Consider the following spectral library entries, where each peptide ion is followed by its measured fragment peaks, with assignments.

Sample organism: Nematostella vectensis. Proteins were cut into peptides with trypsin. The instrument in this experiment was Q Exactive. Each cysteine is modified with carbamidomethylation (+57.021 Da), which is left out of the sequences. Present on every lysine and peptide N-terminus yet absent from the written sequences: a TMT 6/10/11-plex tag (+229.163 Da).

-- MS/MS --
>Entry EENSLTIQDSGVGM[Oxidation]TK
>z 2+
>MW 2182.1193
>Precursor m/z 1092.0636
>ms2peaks
> mass: 140.046, I: 10
> mass: 155.081, I: 3
> mass: 175.118, I: 4
> mass: 176.159, I: 4
> mass: 188.159, I: 3
> mass: 230.169, I: 31, annotation: tag ion
> mass: 248.180, I: 3
> mass: 273.211, I: 3
> mass: 302.148, I: 2
> mass: 307.103, I: 3
> mass: 325.115, I: 2
> mass: 331.216, I: 5, annotation: a1
> mass: 359.211, I: 10, annotation: b1
> mass: 376.274, I: 18, annotation: y1
> mass: 392.221, I: 6
> mass: 460.259, I: 3, annotation: a2
> mass: 460.296, I: 3, annotation: y2-NH3
> mass: 477.321, I: 9, annotation: y2
> mass: 485.289, I: 4
> mass: 488.252, I: 9, annotation: b2
> mass: 503.264, I: 4
> mass: 560.358, I: 6, annotation: y3-CH4SO
> mass: 574.302, I: 2, annotation: a3
> mass: 602.296, I: 8, annotation: b3
> mass: 617.379, I: 14, annotation: y4-CH4SO
> mass: 661.333, I: 7, annotation: a4
> mass: 671.318, I: 2, annotation: b4-H2O
> mass: 681.377, I: 5, annotation: y4
> mass: 689.327, I: 14, annotation: b4
> mass: 716.444, I: 3, annotation: y5-CH4SO
> mass: 773.468, I: 4, annotation: y6-CH4SO
> mass: 774.413, I: 6, annotation: a5
> mass: 784.398, I: 3, annotation: b5-H2O
> mass: 802.410, I: 14, annotation: b5
> mass: 859.424, I: 3
> mass: 860.499, I: 23, annotation: y7-CH4SO
> mass: 865.586, I: 9
> mass: 885.448, I: 6, annotation: b6-H2O
> mass: 891.407, I: 4
> mass: 903.457, I: 16, annotation: b6
> mass: 924.497, I: 7, annotation: y7
> mass: 944.490, I: 3
> mass: 975.525, I: 7, annotation: y8-CH4SO
> mass: 988.549, I: 4, annotation: a7
> mass: 998.529, I: 7, annotation: b7-H2O
> mass: 1016.540, I: 10, annotation: b7
> mass: 1038.035, I: 4
> mass: 1038.148, I: 3
> mass: 1039.523, I: 3, annotation: y8
> mass: 1103.582, I: 11, annotation: y9-CH4SO
> mass: 1144.599, I: 7, annotation: b8
> mass: 1167.582, I: 3, annotation: y9
> mass: 1216.671, I: 7, annotation: y10-CH4SO
> mass: 1242.601, I: 3, annotation: b9-NH3
> mass: 1259.625, I: 18, annotation: b9
> mass: 1280.664, I: 2, annotation: y10
> mass: 1317.714, I: 10, annotation: y11-CH4SO
> mass: 1403.680, I: 3, annotation: b11
> mass: 1474.748, I: 3, annotation: a12
> mass: 1502.755, I: 5, annotation: b12
> mass: 1961.988, I: 8
> mass: 2101.110, I: 14
> mass: 2119.118, I: 100
> mass: 2165.100, I: 4
Certainty: 99%

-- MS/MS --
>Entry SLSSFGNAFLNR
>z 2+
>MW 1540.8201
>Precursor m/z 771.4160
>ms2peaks
> mass: 100.103, I: 5
> mass: 110.071, I: 14
> mass: 112.087, I: 9, annotation: Imm-R-NH3
> mass: 115.086, I: 4
> mass: 120.080, I: 40, annotation: Imm-F
> mass: 136.075, I: 7
> mass: 157.071, I: 4
> mass: 158.091, I: 11, annotation: y1-NH3
> mass: 175.118, I: 43, annotation: y1
> mass: 176.159, I: 15
> mass: 188.159, I: 15
> mass: 212.102, I: 4
> mass: 229.165, I: 4
> mass: 230.169, I: 99, annotation: tag ion
> mass: 238.081, I: 6
> mass: 248.180, I: 13
> mass: 272.134, I: 13, annotation: y2-NH3
> mass: 289.160, I: 4, annotation: y2
> mass: 289.206, I: 11, annotation: a1
> mass: 301.243, I: 4
> mass: 317.201, I: 33, annotation: b1
> mass: 329.237, I: 5
> mass: 336.760, I: 4
> mass: 367.206, I: 4
> mass: 376.211, I: 5
> mass: 376.274, I: 16
> mass: 385.217, I: 7, annotation: y3-NH3
> mass: 402.289, I: 10, annotation: a2
> mass: 404.721, I: 4
> mass: 430.284, I: 17, annotation: b2
> mass: 441.829, I: 4
> mass: 461.743, I: 3
> mass: 473.327, I: 11
> mass: 489.320, I: 5, annotation: a3
> mass: 497.262, I: 18
> mass: 517.317, I: 11, annotation: b3
> mass: 549.311, I: 5, annotation: y4
> mass: 576.352, I: 4, annotation: a4
> mass: 586.337, I: 3, annotation: b4-H2O
> mass: 604.346, I: 14, annotation: b4
> mass: 620.347, I: 5, annotation: y5
> mass: 629.370, I: 4
> mass: 644.903, I: 4
> mass: 715.911, I: 5
> mass: 717.364, I: 4, annotation: y6-NH3
> mass: 733.402, I: 3, annotation: b5-H2O
> mass: 739.464, I: 8
> mass: 751.415, I: 8, annotation: b5
> mass: 756.409, I: 5
> mass: 791.409, I: 9, annotation: y7
> mass: 808.436, I: 14, annotation: b6
> mass: 922.479, I: 18, annotation: b7
> mass: 938.476, I: 10, annotation: y8
> mass: 993.516, I: 26, annotation: b8
> mass: 1025.504, I: 13, annotation: y9
> mass: 1112.540, I: 27, annotation: y10
> mass: 1140.581, I: 18, annotation: b9
> mass: 1225.626, I: 15, annotation: y11
> mass: 1253.658, I: 5, annotation: b10
> mass: 1312.656, I: 19
> mass: 1366.677, I: 16
> mass: 1383.693, I: 43
> mass: 1384.690, I: 100
> mass: 1523.810, I: 17
Certainty: 99%

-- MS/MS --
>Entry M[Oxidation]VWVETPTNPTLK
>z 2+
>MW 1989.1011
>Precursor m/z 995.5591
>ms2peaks
> mass: 110.071, I: 9
> mass: 133.043, I: 5
> mass: 136.075, I: 13
> mass: 138.055, I: 7
> mass: 140.047, I: 12
> mass: 145.049, I: 5
> mass: 158.136, I: 6
> mass: 175.118, I: 13
> mass: 176.159, I: 18
> mass: 188.159, I: 12
> mass: 230.170, I: 100, annotation: tag ion
> mass: 313.206, I: 12
> mass: 316.199, I: 5
> mass: 329.237, I: 8
> mass: 343.253, I: 5
> mass: 358.264, I: 9, annotation: y1-H2O
> mass: 376.275, I: 59, annotation: y1
> mass: 377.204, I: 16, annotation: b1
> mass: 384.280, I: 6
> mass: 400.275, I: 5
> mass: 412.275, I: 20, annotation: b2-CH4SO
> mass: 476.272, I: 10, annotation: b2
> mass: 489.359, I: 12, annotation: y2
> mass: 570.356, I: 9
> mass: 573.341, I: 6
> mass: 590.406, I: 6, annotation: y3
> mass: 598.354, I: 16, annotation: b3-CH4SO
> mass: 661.389, I: 7
> mass: 662.348, I: 9, annotation: b3
> mass: 669.428, I: 6
> mass: 687.459, I: 35, annotation: y4
> mass: 697.422, I: 19, annotation: b4-CH4SO
> mass: 732.917, I: 15
> mass: 761.417, I: 7, annotation: b4
> mass: 779.098, I: 16
> mass: 779.430, I: 42
> mass: 779.765, I: 18
> mass: 801.500, I: 8, annotation: y5
> mass: 826.462, I: 18, annotation: b5-CH4SO
> mass: 833.114, I: 9
> mass: 833.446, I: 17
> mass: 833.779, I: 5
> mass: 887.463, I: 5
> mass: 887.797, I: 5
> mass: 890.457, I: 6, annotation: b5
> mass: 927.513, I: 19, annotation: b6-CH4SO
> mass: 941.539, I: 5
> mass: 954.556, I: 7
> mass: 991.506, I: 8, annotation: b6
> mass: 999.601, I: 36, annotation: y7
> mass: 1100.648, I: 11, annotation: y8
> mass: 1168.143, I: 10
> mass: 1196.521, I: 6
> mass: 1211.660, I: 5
> mass: 1229.688, I: 14, annotation: y9
> mass: 1239.657, I: 8, annotation: b9-CH4SO
> mass: 1328.760, I: 7, annotation: y10
> mass: 1389.867, I: 66
> mass: 1465.828, I: 31
> mass: 1514.836, I: 7, annotation: y11
> mass: 1594.825, I: 8
> mass: 1595.805, I: 6
> mass: 1768.969, I: 9
> mass: 1926.114, I: 82
Certainty: 99%

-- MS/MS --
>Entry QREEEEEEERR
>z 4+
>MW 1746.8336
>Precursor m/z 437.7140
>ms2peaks
> mass: 102.055, I: 66, annotation: Imm-E
> mass: 110.071, I: 12
> mass: 112.087, I: 23, annotation: Imm-R-NH3
> mass: 115.086, I: 7
> mass: 158.092, I: 6, annotation: y1-NH3
> mass: 167.092, I: 6
> mass: 175.118, I: 49, annotation: y1
> mass: 187.959, I: 18
> mass: 189.955, I: 17
> mass: 195.087, I: 7
> mass: 213.086, I: 5
> mass: 230.169, I: 21, annotation: tag ion
> mass: 239.112, I: 11
> mass: 241.081, I: 11, annotation: internal EE-H2O
> mass: 259.091, I: 7, annotation: internal EE
> mass: 283.941, I: 26
> mass: 304.160, I: 7
> mass: 314.192, I: 9, annotation: y2-NH3
> mass: 331.218, I: 47, annotation: y2
> mass: 343.944, I: 6
> mass: 358.227, I: 11, annotation: b1
> mass: 375.254, I: 8
> mass: 383.202, I: 6
> mass: 425.223, I: 10
> mass: 442.250, I: 11, annotation: y3-H2O
> mass: 443.234, I: 10, annotation: y3-NH3
> mass: 460.260, I: 100, annotation: y3
> mass: 497.301, I: 9, annotation: b2-NH3
> mass: 514.327, I: 10, annotation: b2
> mass: 530.573, I: 7
> mass: 571.291, I: 8, annotation: y4-H2O
> mass: 572.275, I: 8, annotation: y4-NH3
> mass: 589.302, I: 25, annotation: y4
> mass: 615.374, I: 7, annotation: a3
> mass: 626.342, I: 6, annotation: b3-NH3
> mass: 643.369, I: 6, annotation: b3
> mass: 715.261, I: 9
> mass: 744.416, I: 11, annotation: a4
> mass: 772.411, I: 18, annotation: b4
> mass: 829.374, I: 7, annotation: y6-H2O
> mass: 847.386, I: 18, annotation: y6
> mass: 873.918, I: 7
> mass: 901.453, I: 28, annotation: b5
> mass: 958.418, I: 9, annotation: y7-H2O
> mass: 976.428, I: 15, annotation: y7
> mass: 1002.499, I: 24, annotation: a6
> mass: 1030.495, I: 34, annotation: b6
> mass: 1072.517, I: 25
> mass: 1087.458, I: 10, annotation: y8-H2O
> mass: 1105.469, I: 11, annotation: y8
> mass: 1131.541, I: 20, annotation: a7
> mass: 1159.537, I: 33, annotation: b7
> mass: 1198.490, I: 6
> mass: 1209.577, I: 13
> mass: 1216.500, I: 7, annotation: y9-H2O
> mass: 1234.510, I: 7, annotation: y9
> mass: 1260.583, I: 18, annotation: a8
> mass: 1288.578, I: 28, annotation: b8
> mass: 1417.619, I: 7, annotation: b9
> mass: 1434.608, I: 5
> mass: 1435.680, I: 20
> mass: 1572.682, I: 7
> mass: 1590.704, I: 31
> mass: 1730.804, I: 9
Certainty: 99%